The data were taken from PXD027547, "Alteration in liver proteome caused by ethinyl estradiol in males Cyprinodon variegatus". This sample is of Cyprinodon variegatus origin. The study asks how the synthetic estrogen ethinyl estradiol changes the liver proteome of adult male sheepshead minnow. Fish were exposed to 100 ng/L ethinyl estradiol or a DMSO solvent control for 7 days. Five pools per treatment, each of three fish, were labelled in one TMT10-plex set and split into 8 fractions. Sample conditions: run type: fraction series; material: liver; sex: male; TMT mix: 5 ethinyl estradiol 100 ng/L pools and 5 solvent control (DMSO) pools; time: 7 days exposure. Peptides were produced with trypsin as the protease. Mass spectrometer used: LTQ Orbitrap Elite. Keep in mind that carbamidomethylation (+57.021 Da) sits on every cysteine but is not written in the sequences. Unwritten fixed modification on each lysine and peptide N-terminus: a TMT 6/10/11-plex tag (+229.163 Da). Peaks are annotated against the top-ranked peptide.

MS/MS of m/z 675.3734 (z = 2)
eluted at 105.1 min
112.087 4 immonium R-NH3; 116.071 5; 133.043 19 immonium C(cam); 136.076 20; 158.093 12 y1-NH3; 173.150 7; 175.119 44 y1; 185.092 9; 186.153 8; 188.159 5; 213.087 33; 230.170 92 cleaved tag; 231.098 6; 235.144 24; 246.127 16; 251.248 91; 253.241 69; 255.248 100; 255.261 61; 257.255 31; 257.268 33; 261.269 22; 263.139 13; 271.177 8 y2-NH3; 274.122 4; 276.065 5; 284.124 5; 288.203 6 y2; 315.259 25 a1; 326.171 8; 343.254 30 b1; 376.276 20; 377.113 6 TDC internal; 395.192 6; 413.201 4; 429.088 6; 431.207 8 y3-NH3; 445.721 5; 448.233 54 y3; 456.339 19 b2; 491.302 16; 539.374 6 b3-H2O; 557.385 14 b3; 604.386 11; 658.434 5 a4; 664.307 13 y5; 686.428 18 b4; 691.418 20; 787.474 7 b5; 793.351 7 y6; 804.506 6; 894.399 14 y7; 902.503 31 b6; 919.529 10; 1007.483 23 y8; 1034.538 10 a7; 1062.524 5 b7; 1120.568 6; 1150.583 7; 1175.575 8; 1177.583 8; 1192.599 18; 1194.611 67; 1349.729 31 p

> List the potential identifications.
{"LLTETDCLR": "very likely"}

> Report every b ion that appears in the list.
b1, b2, b3, b4, b5, b6 and b7.

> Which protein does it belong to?
3-hydroxyanthranilate 3,4-dioxygenase (HAAO, A0A3Q2D658), residues 112 to 120.

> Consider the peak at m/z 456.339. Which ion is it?
Peak at m/z 456.339, assigned b2: the first 2 residues (LL), charge 1+.

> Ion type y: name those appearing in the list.
y1, y2, y3, y5, y6, y7 and y8.